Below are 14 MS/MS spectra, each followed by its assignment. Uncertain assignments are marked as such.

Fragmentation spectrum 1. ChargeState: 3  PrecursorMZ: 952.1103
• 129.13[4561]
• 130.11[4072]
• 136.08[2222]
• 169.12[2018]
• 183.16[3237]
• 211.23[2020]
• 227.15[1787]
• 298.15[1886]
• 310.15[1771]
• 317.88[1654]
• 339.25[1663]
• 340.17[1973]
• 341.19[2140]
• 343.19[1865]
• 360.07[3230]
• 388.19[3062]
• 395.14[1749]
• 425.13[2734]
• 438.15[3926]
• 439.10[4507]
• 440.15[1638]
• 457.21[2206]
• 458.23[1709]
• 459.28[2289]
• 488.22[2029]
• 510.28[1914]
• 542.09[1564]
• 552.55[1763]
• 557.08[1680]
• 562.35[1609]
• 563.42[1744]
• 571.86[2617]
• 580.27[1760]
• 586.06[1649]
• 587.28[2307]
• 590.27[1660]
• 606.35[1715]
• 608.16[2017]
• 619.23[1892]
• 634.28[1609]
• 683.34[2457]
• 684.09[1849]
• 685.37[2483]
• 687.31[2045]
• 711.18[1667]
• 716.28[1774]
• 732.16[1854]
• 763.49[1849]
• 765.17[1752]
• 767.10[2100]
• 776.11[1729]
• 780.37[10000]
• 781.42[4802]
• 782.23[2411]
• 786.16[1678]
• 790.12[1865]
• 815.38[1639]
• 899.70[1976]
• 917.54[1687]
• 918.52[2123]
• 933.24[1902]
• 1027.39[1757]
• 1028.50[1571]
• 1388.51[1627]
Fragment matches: none made
Putative IDs: unidentified
Observed mass: 2853.309 Da

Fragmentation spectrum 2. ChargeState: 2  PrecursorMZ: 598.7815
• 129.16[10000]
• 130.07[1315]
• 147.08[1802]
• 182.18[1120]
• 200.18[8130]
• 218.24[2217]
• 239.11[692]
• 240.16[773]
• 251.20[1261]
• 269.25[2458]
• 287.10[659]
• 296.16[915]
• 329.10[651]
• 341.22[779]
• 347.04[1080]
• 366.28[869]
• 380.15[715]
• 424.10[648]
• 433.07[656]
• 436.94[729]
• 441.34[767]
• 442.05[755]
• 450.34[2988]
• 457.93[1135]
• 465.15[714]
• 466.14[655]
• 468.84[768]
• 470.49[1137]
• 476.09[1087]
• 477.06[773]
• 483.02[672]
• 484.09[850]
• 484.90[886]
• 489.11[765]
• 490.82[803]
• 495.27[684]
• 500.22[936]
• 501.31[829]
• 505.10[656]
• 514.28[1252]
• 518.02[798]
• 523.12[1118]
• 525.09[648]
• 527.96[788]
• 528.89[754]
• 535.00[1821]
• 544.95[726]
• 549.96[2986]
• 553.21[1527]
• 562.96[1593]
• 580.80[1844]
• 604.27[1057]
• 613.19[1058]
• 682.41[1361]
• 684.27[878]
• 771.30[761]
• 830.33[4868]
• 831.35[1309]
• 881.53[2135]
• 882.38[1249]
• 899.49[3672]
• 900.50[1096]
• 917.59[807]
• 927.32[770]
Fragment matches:
147.08: y1
218.24: y2
347.04: y3
476.09: y4
604.27: y5
830.33: y7
200.18: b2
129.16: y1-H2O
329.10: y3-H2O
899.49: y8-H3PO4
450.34: y8-H3PO4 2+
182.18: b2-H2O
269.25: b3-H3PO4
366.28: b4-H3PO4
495.27: b5-H3PO4
881.53: b8-H3PO4
441.34: b8-H3PO4 2+
549.96: p-H3PO4 2+
831.35: y7 isotope
882.38: b8-H3PO4 isotope
900.50: y8-H3PO4 isotope
Putative IDs:
- AKS[Phospho]PEKEEAK 99%
Bond coverage: 7 of 9; Observed mass: 1195.548 Da

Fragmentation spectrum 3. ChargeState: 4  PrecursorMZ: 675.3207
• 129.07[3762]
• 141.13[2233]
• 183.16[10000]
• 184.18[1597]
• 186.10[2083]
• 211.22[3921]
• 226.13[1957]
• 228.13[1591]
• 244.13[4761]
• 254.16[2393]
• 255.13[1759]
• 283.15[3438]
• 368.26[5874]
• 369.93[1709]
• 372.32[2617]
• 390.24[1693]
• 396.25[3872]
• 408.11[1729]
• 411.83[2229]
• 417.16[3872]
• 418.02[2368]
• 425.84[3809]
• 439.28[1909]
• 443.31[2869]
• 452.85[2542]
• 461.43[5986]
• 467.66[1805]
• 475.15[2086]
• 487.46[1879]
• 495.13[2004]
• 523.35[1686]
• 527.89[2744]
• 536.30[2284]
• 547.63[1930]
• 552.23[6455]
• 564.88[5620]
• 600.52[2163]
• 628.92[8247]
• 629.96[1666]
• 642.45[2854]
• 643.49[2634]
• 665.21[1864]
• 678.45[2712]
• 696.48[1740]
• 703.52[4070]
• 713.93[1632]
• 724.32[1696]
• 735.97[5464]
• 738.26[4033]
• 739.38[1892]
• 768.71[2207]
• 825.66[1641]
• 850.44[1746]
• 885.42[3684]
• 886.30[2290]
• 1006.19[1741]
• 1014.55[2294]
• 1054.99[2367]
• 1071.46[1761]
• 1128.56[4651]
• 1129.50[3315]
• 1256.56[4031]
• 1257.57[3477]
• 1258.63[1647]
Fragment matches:
244.13: y2
372.32: y3
738.26: y7
369.93: y7 2+
885.42: y8
443.31: y8 2+
1014.55: y9
1071.46: y10
536.30: y10 2+
1128.56: y11
564.88: y11 2+
1256.56: y13
628.92: y13 2+
678.45: y14 2+
452.85: y14 3+
713.93: y15 2+
1054.99: y21 2+
186.10: b3
283.15: b4
396.25: b5
129.07: y1-H2O
226.13: y2-H2O
1006.19: y21-H3PO4 2+
475.15: b6-H2O
735.97: y22 3+ or y23-H3PO4 3+
739.38: y7 isotope
886.30: y8 isotope
1129.50: y11 isotope
1257.57: y13 isotope
Putative IDs:
- GGAPLPPSGS[Phospho]KDQAVGAGGEFGGHDKPK 65%
- GGAPLPPS[Phospho]GSKDQAVGAGGEFGGHDKPK 35%
Too few site-determining ions to place the modification firmly.
Observed mass: 2697.254 Da

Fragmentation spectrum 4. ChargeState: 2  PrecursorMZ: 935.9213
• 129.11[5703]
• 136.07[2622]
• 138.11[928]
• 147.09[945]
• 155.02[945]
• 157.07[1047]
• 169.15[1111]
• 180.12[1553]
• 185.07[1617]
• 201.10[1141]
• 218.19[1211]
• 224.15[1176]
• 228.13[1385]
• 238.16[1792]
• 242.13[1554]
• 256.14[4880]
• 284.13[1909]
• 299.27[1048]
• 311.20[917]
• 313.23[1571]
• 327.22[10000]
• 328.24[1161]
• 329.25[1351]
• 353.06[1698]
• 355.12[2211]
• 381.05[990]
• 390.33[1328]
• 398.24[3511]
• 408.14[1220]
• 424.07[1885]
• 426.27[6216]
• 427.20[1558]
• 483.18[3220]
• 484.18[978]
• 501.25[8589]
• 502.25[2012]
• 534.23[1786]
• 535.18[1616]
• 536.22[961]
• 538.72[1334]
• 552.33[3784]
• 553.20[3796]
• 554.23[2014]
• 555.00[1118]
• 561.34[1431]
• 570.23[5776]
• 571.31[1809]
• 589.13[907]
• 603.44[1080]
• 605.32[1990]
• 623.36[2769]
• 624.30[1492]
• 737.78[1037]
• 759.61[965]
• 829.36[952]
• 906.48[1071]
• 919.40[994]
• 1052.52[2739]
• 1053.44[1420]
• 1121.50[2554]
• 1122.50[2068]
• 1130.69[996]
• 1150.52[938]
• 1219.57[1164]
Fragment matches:
147.09: y1
218.19: y2
501.25: y5
1053.44: y10
1150.52: y11
185.07: b2
256.14: b3
327.22: b4
426.27: b5
129.11: y1-H2O
201.10: y2-NH3
570.23: y6-H3PO4
1052.52: y11-H3PO4
1219.57: y12-H3PO4
238.16: b3-H2O
408.14: b5-H2O
623.36: b7-H3PO4
906.48: b10-H3PO4
553.20: b12-H3PO4 2+
157.07: a2
228.13: a3
299.27: a4
398.24: a5
427.20: b5 isotope
502.25: y5 isotope
571.31: y6-H3PO4 isotope
624.30: b7-H3PO4 isotope
Putative IDs:
- SPAAVKS[Phospho]PGEAKS[Phospho]PGEAK 99%
Bond coverage: 9 of 17; Observed mass: 1869.828 Da

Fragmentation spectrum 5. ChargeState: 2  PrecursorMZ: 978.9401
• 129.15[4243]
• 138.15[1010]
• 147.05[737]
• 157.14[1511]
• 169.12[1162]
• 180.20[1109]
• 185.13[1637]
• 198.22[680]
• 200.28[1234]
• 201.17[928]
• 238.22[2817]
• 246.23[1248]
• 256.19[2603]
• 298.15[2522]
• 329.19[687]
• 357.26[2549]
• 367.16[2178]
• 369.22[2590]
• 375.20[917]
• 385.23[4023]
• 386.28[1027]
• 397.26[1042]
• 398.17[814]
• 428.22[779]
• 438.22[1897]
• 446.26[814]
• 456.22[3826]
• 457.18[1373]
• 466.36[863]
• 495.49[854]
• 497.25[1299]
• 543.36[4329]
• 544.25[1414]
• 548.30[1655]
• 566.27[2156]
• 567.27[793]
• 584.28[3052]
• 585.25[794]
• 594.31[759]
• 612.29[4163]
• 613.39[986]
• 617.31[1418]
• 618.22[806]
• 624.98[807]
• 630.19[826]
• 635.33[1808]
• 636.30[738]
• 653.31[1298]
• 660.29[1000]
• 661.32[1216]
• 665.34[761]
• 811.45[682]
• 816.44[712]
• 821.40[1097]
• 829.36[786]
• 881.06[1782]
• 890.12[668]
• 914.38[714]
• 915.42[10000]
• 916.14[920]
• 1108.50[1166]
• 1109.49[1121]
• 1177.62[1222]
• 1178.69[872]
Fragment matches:
147.05: y1
246.23: y2
375.20: y3
446.26: y4
543.36: y5
185.13: b2
256.19: b3
385.23: b4
456.22: b5
584.28: b6
129.15: y1-H2O
612.29: y6-H3PO4
811.45: y8-H3PO4
238.22: b3-H2O
367.16: b4-H2O
438.22: b5-H2O
566.27: b6-H2O
653.31: b7-H3PO4
157.14: a2
357.26: a4 or y3-H2O
821.40: y7-NH3 or b9-H3PO4
386.28: b4 isotope
457.18: b5 isotope
544.25: y5 isotope
585.25: b6 isotope
613.39: y6-H3PO4 isotope
Putative IDs:
- SPAEAKS[Phospho]PAEAKS[Phospho]PAEVK 99%
Bond coverage: 10 of 17; Observed mass: 1955.866 Da

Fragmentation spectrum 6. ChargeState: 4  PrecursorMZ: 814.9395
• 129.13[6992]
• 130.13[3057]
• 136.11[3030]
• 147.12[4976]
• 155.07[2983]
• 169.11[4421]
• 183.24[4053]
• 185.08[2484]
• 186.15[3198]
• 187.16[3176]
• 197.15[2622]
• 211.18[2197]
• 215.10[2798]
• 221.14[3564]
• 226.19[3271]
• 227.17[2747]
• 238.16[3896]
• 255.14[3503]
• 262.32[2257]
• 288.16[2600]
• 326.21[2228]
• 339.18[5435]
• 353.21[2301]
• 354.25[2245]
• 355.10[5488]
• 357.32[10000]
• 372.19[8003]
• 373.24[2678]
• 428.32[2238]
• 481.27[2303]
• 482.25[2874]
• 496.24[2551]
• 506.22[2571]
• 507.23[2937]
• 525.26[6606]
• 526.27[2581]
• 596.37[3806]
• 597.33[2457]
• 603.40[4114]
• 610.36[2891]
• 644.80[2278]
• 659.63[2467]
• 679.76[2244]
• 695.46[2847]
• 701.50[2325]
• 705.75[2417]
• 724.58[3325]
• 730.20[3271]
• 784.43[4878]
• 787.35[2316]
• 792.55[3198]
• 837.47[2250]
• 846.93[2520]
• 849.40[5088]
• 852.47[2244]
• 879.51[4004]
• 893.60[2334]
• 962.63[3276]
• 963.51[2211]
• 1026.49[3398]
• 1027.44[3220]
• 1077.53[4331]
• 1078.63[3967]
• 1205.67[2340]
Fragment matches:
147.12: y1
357.32: y3
428.32: y4
525.26: y5
596.37: y6
695.46: y7
792.55: y8
849.40: y9
962.63: y10
1077.53: y11
1205.67: y12
603.40: y12 2+
730.20: y15 2+
846.93: y26 3+
186.15: b2
353.21: b3
787.35: b16 2+
1026.49: b21 2+
129.13: y1-H2O
339.18: y3-H2O
255.14: b3-H3PO4
879.51: b19-H3PO4 2+ or y27 3+
526.27: y5 isotope
963.51: y10 isotope
Putative IDs:
- GQS[Phospho]PTAPGPTKDQGAVLLGPVKDLGPVAPAPIK 90%
Bond coverage: 16 of 32; Observed mass: 3255.729 Da

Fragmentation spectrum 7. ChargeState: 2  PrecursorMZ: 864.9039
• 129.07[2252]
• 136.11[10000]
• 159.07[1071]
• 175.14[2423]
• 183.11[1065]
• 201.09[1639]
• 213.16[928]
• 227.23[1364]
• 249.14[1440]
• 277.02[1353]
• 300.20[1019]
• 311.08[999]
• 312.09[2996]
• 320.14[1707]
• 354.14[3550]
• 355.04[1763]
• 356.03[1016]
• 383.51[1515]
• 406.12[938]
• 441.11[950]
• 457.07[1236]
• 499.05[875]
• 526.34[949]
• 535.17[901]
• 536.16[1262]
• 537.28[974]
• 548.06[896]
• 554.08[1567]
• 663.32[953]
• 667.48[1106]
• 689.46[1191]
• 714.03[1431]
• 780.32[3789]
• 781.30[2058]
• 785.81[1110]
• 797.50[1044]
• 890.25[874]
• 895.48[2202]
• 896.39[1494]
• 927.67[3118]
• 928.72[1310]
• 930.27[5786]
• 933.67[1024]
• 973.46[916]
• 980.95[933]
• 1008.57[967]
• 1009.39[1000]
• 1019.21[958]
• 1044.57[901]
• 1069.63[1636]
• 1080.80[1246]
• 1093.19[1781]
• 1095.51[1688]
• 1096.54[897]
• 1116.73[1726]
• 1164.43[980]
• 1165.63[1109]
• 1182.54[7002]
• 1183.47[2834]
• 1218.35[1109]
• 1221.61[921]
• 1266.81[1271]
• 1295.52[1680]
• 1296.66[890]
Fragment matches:
175.14: y1
312.09: y2
441.11: y3
554.08: y4
667.48: y5
780.32: y6
895.48: y7
1008.57: y8
1095.51: y9
1182.54: y10
1295.52: y11
406.12: a3
536.16: b5-H3PO4 or y4-H2O
136.11: imm(Y)
781.30: y6 isotope
896.39: y7 isotope
1096.54: y9 isotope
1183.47: y10 isotope
1296.66: y11 isotope
Putative IDs:
- S[Phospho]CYLSSLDLLLEHR 95%
Bond coverage: 11 of 13; Observed mass: 1727.793 Da

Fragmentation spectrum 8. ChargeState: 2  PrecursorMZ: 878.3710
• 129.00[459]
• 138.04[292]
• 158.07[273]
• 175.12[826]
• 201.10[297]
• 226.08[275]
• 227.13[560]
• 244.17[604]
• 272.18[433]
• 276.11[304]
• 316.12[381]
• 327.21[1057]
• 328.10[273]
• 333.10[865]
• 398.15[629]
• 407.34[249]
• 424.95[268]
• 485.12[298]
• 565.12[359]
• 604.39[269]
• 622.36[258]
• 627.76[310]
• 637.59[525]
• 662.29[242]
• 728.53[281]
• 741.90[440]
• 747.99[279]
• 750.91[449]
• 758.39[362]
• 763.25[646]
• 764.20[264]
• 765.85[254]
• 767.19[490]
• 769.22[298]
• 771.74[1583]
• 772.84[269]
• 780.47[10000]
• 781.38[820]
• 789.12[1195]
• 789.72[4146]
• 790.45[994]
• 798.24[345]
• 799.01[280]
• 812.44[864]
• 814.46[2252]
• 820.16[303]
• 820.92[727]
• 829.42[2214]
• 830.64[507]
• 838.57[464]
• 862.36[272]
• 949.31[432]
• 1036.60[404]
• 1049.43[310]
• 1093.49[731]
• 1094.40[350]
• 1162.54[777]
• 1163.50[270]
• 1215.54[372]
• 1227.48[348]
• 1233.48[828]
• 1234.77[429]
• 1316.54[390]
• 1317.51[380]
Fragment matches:
175.12: y1
276.11: y2
333.10: y3
662.29: y6
763.25: y7
862.36: y8
949.31: y9
1036.60: y10
1093.49: y11
244.17: b2
424.95: b3
158.07: y1-NH3
316.12: y3-NH3
1162.54: y12-H3PO4
1233.48: y13-H3PO4
226.08: b2-H2O
227.13: b2-NH3
327.21: b3-H3PO4
398.15: b4-H3PO4
565.12: b5-H3PO4
789.12: b7-H2O
829.42: p-H3PO4 2+
764.20: y7 isotope
Putative IDs:
- SRT[Phospho]AS[Phospho]GSSVTSLEGTR 85%
- S[Phospho]RTAS[Phospho]GSSVTSLEGTR 10%
Too few site-determining ions to place the modification firmly.
Bond coverage: 11 of 15; Observed mass: 1754.727 Da

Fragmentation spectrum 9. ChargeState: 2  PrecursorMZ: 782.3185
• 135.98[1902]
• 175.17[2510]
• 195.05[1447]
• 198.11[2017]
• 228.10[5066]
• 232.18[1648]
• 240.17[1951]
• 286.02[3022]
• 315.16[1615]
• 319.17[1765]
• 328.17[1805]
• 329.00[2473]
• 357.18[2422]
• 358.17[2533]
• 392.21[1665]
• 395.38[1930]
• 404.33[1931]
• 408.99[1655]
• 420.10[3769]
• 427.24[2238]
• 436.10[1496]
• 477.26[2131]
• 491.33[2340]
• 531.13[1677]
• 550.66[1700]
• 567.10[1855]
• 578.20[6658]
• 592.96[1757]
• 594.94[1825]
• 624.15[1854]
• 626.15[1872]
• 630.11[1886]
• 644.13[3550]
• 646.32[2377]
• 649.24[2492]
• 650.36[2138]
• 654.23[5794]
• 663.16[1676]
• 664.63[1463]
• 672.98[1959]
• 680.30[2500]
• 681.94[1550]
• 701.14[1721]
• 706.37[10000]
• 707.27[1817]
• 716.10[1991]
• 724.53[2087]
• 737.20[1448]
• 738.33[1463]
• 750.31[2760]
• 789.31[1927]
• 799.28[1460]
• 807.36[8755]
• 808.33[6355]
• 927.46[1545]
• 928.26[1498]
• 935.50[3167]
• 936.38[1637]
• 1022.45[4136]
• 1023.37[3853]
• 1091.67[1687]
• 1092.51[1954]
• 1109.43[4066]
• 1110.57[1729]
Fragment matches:
175.17: y1
232.18: y2
319.17: y3
420.10: y4
491.33: y5
578.20: y6
649.24: y7
706.37: y8
807.36: y9
404.33: y9 2+
935.50: y10
1022.45: y11
789.31: y9-H2O
654.23: y14-H3PO4 2+
228.10: b3-H2O
357.18: b4-H2O
531.13: b6-H3PO4
707.27: y8 isotope
936.38: y10 isotope
Putative IDs:
- TGSES[Phospho]SQTGASATSGR 55%
- TGS[Phospho]ESSQTGASATSGR 25%
- T[Phospho]GSESSQTGASATSGR 10%
Too few site-determining ions to place the modification firmly.
Observed mass: 1562.622 Da

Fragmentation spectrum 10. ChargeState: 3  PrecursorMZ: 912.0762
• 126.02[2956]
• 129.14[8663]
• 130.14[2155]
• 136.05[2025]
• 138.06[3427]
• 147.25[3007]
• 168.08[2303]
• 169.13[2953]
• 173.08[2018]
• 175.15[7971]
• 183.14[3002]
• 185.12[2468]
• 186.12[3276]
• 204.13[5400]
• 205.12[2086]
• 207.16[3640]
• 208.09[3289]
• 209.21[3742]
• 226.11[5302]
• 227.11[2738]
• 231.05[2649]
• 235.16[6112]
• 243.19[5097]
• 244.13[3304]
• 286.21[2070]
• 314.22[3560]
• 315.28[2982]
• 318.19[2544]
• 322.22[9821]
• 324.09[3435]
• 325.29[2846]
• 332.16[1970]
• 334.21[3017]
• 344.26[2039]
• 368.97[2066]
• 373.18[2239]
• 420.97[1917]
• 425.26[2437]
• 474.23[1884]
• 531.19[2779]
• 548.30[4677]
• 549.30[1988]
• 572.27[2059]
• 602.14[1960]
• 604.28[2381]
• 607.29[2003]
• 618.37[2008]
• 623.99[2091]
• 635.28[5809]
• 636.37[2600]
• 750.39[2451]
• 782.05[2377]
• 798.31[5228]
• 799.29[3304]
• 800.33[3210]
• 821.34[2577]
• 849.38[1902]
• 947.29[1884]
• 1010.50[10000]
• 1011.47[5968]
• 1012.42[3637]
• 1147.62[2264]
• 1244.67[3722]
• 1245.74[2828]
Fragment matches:
175.15: y1
322.22: y2
548.30: y4
635.28: y5
318.19: y5 2+
798.31: y6
1010.50: y8
1147.62: y9
1244.67: y10
243.19: b2
572.27: b5
531.19: y4-NH3
618.37: y5-NH3
425.26: b4-H2O
314.22: a3
226.11: y3 2+ or b2-NH3
136.05: imm(Y)
549.30: y4 isotope
636.37: y5 isotope
799.29: y6 isotope
1011.47: y8 isotope
1245.74: y10 isotope
Putative IDs:
- KNVTESSSFS[Phospho]GGDNPHVLYSPEFR 55%
- KNVTESSS[Phospho]FSGGDNPHVLYSPEFR 10%
- KNVTES[Phospho]SSFSGGDNPHVLYSPEFR 10%
- KNVTESS[Phospho]SFSGGDNPHVLYSPEFR 10%
Too few site-determining ions to place the modification firmly.
Observed mass: 2733.207 Da

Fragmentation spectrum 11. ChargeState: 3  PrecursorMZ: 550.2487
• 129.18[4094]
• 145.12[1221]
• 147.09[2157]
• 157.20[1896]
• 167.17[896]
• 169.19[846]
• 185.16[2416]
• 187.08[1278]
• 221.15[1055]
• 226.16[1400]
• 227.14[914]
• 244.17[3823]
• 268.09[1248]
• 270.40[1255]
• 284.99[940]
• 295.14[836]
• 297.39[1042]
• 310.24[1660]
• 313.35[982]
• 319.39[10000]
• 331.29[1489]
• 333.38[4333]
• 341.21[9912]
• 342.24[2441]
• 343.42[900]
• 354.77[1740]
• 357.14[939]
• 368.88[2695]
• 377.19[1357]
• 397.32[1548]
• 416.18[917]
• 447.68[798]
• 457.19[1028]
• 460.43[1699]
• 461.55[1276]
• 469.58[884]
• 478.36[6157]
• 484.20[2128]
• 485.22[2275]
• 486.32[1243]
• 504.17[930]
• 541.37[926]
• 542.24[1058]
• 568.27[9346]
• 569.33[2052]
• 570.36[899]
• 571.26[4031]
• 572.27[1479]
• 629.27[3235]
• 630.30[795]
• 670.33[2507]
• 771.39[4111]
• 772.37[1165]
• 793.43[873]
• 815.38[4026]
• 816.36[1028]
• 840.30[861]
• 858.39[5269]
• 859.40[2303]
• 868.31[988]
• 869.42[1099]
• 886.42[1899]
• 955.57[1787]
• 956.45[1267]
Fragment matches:
147.09: y1
341.21: y3
572.27: y6
629.27: y7
815.38: y9
886.42: y10
331.29: b3
129.18: y1-H2O
869.42: y10-NH3
568.27: b6-H3PO4
333.38: b7-H3PO4 2+
368.88: b8-H3PO4 2+
793.43: b9-H3PO4
397.32: b9-H3PO4 2+
226.16: b2-H2O or y2-H2O
244.17: y2 or b2
485.22: y5 or b5
569.33: b6-H3PO4 isotope
630.30: y7 isotope
Putative IDs:
- SRSPGT[Phospho]PAGEGSGSPPK 55%
- SRS[Phospho]PGTPAGEGSGSPPK 35%
- S[Phospho]RSPGTPAGEGSGSPPK 5%
Too few site-determining ions to place the modification firmly.
Observed mass: 1647.724 Da

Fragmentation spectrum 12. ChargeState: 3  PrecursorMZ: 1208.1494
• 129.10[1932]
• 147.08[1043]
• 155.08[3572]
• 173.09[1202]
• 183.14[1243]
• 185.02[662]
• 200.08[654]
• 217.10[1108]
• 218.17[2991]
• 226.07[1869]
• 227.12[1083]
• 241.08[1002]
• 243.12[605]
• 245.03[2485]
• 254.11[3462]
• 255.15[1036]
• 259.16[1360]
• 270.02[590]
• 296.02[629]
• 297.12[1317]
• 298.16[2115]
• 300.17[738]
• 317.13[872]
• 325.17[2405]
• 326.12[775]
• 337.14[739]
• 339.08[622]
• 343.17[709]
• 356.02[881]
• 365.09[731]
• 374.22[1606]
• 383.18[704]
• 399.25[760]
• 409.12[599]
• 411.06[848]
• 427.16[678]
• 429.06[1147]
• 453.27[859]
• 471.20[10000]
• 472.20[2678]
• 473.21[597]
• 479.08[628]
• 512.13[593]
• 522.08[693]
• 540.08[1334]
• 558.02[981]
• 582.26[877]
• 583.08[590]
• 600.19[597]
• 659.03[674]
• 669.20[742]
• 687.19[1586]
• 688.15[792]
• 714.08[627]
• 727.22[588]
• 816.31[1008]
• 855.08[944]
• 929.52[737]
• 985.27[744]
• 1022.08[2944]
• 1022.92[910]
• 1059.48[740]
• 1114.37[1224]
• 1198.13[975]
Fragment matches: none made
Putative IDs: no reliable match
Observed mass: 3621.426 Da

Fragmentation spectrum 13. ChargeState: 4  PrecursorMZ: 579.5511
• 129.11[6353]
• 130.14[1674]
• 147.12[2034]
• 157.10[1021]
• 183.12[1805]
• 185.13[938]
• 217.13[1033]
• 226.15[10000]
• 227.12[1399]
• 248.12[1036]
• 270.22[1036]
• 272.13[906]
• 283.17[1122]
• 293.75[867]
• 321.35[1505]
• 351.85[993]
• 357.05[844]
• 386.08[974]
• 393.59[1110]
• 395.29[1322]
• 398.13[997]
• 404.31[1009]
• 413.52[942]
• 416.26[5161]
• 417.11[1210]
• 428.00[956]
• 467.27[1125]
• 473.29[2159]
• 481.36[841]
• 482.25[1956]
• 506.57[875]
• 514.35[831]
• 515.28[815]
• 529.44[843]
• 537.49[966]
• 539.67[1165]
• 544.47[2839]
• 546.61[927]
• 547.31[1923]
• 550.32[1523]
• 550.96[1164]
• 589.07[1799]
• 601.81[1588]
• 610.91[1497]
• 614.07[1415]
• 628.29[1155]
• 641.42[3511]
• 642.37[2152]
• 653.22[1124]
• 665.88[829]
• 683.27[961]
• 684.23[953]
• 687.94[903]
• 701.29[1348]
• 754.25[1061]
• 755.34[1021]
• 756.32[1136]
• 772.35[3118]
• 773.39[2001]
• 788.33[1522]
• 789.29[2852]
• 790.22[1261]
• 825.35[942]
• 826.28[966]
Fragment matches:
147.12: y1
248.12: y2
416.26: y4
544.47: y5
641.42: y6
467.27: b5
701.29: b7
129.11: y1-H2O
772.35: b8 or y14 2+
417.11: y4 isotope
Putative IDs:
- SGPKPFSAPKPQTS[Phospho]PSPKPATK 75%
- SGPKPFSAPKPQT[Phospho]SPSPKPATK 15%
Too few site-determining ions to place the modification firmly.
Observed mass: 2314.175 Da

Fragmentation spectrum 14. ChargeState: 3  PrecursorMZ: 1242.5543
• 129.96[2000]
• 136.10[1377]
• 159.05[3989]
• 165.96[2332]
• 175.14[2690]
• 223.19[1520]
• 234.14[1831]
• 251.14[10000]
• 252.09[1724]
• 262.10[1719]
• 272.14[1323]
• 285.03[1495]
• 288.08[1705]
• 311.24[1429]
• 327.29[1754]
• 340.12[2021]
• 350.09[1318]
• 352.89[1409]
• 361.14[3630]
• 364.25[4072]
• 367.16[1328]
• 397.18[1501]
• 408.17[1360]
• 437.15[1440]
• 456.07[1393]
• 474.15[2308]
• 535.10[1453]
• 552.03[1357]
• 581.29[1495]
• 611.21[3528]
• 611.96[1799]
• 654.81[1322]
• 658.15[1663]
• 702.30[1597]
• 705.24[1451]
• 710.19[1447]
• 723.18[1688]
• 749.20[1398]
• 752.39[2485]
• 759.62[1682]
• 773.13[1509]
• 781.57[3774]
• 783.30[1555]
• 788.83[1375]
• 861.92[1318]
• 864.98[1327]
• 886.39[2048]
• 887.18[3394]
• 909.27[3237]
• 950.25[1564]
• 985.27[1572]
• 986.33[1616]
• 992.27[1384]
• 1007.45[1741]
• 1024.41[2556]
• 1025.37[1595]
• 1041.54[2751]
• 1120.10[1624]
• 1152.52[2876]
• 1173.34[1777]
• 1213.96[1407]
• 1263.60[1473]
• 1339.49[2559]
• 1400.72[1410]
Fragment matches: none made
Putative IDs: none found
Observed mass: 3724.641 Da

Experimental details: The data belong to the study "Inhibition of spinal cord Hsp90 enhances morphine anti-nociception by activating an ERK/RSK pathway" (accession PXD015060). Species sampled: Mus musculus. Spinal cord lysates (100 µg) separated by 10% SDS-PAGE, Coomassie stained, each lane cut into six slices, in-gel trypsin digestion, C18 desalting; LC-MS/MS on Orbitrap Fusion Lumos. Source instrument: Orbitrap Fusion Lumos. Fragment m/z values are accurate only to about 0.5.